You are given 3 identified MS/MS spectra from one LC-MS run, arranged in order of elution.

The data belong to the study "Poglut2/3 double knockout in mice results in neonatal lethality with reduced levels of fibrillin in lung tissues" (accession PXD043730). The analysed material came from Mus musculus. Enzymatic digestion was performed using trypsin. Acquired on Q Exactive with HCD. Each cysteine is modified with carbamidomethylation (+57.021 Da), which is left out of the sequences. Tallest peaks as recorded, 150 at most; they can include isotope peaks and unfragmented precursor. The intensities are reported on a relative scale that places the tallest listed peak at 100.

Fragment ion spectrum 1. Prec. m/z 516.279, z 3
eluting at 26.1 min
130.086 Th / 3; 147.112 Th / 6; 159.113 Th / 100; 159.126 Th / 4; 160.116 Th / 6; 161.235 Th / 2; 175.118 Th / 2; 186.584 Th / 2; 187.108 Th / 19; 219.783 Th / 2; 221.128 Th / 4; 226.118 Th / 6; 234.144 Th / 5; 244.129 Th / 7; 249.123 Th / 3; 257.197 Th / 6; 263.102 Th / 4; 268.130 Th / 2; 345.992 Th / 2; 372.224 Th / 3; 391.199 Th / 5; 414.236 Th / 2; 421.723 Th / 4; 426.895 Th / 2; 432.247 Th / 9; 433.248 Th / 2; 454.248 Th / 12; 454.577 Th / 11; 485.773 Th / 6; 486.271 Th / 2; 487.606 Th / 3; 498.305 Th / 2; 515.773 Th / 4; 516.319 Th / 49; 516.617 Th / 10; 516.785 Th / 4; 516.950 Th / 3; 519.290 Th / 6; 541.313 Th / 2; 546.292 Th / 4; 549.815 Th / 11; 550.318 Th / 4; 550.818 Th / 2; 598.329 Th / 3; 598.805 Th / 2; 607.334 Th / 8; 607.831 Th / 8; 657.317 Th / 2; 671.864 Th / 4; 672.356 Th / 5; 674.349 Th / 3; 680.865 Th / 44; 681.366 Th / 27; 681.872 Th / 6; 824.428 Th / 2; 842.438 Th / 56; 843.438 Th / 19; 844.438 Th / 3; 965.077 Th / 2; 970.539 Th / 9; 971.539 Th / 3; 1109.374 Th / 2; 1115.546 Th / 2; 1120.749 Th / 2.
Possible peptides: {"SVFDKKPAQNPTSK": "99%"}
Ion assignments: 147.112 [y1]; 234.144 [y2]; 432.247 [y4]; 546.292 [y5]; 674.349 [y6]; 842.438 [y8]; 421.723 [y8++]; 970.539 [y9]; 485.773 [y9++]; 549.815 [y10++]; 607.334 [y11++]; 680.865 [y12++]; 454.248 [y12+++]; 187.108 [b2]; 130.086 [y1-NH3]; 414.236 [y4-H2O]; 657.317 [y6-NH3]; 824.428 [y8-H2O]; 541.313 [y10-NH3++]; 598.329 [y11-H2O++]; 671.864 [y12-H2O++]; 672.356 [y12-NH3++]; 159.113 [a2]; 244.129 [int. DK]; 257.197 [int. KK]; 263.102 [int. FD]; 372.224 [int. DKK]; 391.199 [int. FDK]; 160.116 [a2 iso1]; 433.248 [y4 iso1]; 486.271 [y9++ iso1]; 550.318 [y10++ iso1]; 550.818 [y10++ iso2]; 607.831 [y11++ iso1]; 681.366 [y12++ iso1]; 681.872 [y12++ iso2]; 843.438 [y8 iso1]; 844.438 [y8 iso2]; 971.539 [y9 iso1]

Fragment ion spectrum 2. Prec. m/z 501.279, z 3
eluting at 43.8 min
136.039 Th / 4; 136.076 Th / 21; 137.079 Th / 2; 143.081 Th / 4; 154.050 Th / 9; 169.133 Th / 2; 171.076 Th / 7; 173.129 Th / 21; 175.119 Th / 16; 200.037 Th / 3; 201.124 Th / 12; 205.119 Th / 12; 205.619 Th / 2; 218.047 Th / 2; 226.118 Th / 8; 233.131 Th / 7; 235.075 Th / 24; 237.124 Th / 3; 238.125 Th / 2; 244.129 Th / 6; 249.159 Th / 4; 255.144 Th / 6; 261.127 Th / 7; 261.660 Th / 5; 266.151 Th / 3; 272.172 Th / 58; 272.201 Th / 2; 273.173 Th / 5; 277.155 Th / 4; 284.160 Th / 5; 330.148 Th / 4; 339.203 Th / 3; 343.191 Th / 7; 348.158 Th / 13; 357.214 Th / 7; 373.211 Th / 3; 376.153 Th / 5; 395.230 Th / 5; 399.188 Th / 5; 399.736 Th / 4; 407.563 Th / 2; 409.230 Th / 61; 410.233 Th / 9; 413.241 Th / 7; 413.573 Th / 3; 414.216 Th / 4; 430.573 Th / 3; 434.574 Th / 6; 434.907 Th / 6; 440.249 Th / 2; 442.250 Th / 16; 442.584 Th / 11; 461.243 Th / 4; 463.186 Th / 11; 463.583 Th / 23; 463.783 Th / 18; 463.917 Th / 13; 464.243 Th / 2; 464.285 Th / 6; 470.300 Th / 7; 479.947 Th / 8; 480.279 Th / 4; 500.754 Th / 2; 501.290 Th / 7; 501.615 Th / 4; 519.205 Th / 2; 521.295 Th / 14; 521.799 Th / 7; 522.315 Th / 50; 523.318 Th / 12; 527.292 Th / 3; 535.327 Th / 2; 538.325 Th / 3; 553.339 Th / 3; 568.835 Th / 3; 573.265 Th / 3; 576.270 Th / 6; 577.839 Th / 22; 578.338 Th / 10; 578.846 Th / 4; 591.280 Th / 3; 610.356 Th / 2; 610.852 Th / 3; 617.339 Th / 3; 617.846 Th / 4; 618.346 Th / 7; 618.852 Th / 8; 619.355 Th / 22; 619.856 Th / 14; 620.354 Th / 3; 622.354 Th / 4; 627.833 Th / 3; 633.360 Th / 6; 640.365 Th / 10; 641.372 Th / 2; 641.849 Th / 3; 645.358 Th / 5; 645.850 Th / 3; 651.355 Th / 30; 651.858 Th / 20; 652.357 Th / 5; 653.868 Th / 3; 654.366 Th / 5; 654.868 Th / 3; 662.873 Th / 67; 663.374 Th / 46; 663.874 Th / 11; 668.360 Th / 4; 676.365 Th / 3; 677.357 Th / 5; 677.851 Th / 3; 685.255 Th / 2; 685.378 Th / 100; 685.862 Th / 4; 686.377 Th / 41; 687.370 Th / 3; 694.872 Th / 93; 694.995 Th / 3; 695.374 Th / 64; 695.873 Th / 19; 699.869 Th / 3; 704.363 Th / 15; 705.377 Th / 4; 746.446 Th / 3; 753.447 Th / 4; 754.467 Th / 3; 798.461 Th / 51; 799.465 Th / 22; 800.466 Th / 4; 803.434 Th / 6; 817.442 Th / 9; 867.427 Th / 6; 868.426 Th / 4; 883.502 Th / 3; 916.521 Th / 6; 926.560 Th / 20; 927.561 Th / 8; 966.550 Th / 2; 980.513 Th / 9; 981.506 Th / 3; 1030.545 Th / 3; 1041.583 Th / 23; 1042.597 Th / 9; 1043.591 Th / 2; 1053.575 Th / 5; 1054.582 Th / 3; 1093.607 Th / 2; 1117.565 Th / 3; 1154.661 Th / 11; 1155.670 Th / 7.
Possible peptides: {"ISM(+15.99)LDKIYIHPR": "99%"}
Ion assignments: 175.119 [y1]; 272.172 [y2]; 409.230 [y3]; 205.119 [y3++]; 522.315 [y4]; 261.660 [y4++]; 685.378 [y5]; 343.191 [y5++]; 798.461 [y6]; 399.736 [y6++]; 926.560 [y7]; 463.783 [y7++]; 1041.583 [y8]; 521.295 [y8++]; 1154.661 [y9]; 577.839 [y9++]; 651.355 [y10++]; 434.574 [y10+++]; 694.872 [y11++]; 463.583 [y11+++]; 201.124 [b2]; 348.158 [b3]; 461.243 [b4]; 576.270 [b5]; 704.363 [b6]; 817.442 [b7]; 980.513 [b8]; 255.144 [y2-NH3]; 568.835 [y9-H2O++]; 619.355 [y10-CH4SO++]; 662.873 [y11-CH4SO++]; 685.862 [y11-H2O++]; 284.160 [b3-CH4SO]; 330.148 [b3-H2O]; 640.365 [b6-CH4SO]; 753.447 [b7-CH4SO]; 173.129 [a2]; 676.365 [a6]; 479.947 [p-CH4SO+++]; 233.131 [int. M(+15.99)L-CO]; 235.075 [int. SM(+15.99)]; 244.129 [int. DK]; 249.159 [int. IY-CO]; 261.127 [int. M(+15.99)L]; 277.155 [int. IY]; 357.214 [int. LDK]; 376.153 [int. M(+15.99)LD]; 414.216 [int. YIH]; 463.186 [int. SM(+15.99)LD]; 470.300 [int. LDKI]; 136.076 [Y immonium]; 137.079 [Y immonium iso1]; 205.619 [y3++ iso1]; 273.173 [y2 iso1]; 410.233 [y3 iso1]; 434.907 [y10+++ iso1]; 463.917 [y11+++ iso1]; 464.285 [y7++ iso1]; 480.279 [p-CH4SO+++ iso1]; 521.799 [y8++ iso1]; 523.318 [y4 iso1]; 578.338 [y9++ iso1]; 619.856 [y10-CH4SO++ iso1]; 620.354 [y10-CH4SO++ iso2]; 641.372 [b6-CH4SO iso1]; 651.858 [y10++ iso1]; 652.357 [y10++ iso2]; 663.374 [y11-CH4SO++ iso1]; 663.874 [y11-CH4SO++ iso2]; 686.377 [y5 iso1]; 695.374 [y11++ iso1]; 695.873 [y11++ iso2]; 799.465 [y6 iso1]; 800.466 [y6 iso2]; 927.561 [y7 iso1]; 1155.670 [y9 iso1]

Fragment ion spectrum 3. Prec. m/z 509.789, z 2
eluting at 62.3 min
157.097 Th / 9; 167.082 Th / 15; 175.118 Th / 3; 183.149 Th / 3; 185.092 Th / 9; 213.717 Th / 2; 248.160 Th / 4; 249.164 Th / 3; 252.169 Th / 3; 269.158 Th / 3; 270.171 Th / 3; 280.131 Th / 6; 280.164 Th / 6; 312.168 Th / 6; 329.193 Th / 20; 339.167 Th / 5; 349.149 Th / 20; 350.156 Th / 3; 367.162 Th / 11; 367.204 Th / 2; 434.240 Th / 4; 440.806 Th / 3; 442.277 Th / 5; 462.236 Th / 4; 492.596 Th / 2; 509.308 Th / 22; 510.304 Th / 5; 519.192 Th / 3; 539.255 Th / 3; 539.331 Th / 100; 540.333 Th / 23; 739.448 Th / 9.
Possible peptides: {"(-17.03)-QAPSLPLPGR": "99%"}
Ion assignments: 175.118 [y1]; 329.193 [y3]; 442.277 [y4]; 539.331 [y5]; 270.171 [y5++]; 739.448 [y7]; 280.131 [b3]; 367.162 [b4]; 312.168 [y3-NH3]; 349.149 [b4-H2O]; 462.236 [b5-H2O]; 339.167 [a4]; 157.097 [int. PS-CO]; 167.082 [int. PS-H2O]; 185.092 [int. PS]; 350.156 [b4-H2O iso1]; 540.333 [y5 iso1]